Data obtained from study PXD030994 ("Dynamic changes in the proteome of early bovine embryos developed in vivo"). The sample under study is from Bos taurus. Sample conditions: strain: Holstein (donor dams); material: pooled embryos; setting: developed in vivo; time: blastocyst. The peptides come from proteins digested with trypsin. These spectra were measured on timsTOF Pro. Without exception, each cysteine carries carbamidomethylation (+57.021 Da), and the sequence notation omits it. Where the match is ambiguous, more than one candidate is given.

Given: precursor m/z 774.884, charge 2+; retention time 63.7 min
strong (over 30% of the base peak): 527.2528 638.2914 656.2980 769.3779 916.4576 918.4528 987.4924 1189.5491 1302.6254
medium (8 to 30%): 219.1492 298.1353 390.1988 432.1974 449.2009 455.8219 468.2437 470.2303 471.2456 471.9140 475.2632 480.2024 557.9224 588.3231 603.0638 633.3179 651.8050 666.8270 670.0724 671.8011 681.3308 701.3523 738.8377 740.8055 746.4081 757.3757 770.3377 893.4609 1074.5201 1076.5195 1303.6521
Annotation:
219.1492 a2
390.1988 int. FLE
470.2303 y4
475.2632 b4
527.2528 y5
633.3179 b6
638.2914 y6-18
656.2980 y6
701.3523 y13^2
769.3779 y7
893.4609 b8
916.4576 y8
987.4924 y9
1074.5201 y10
1189.5491 y11
1302.6254 y12
Possible identities:
#1 FVLDSAFLEGGHEK 99%
PTMs: none; Theoretical neutral mass: 1547.7620 Da; Explained intensity: 63%; Cleavages seen: 10 of 13; Source protein: Prolyl-tRNA synthetase associated domain-containing protein 1 (PRORSD1, A1A4Q2); Position in protein: 120-133; Species: Bos taurus; Order not shown by the fragments: G11-K14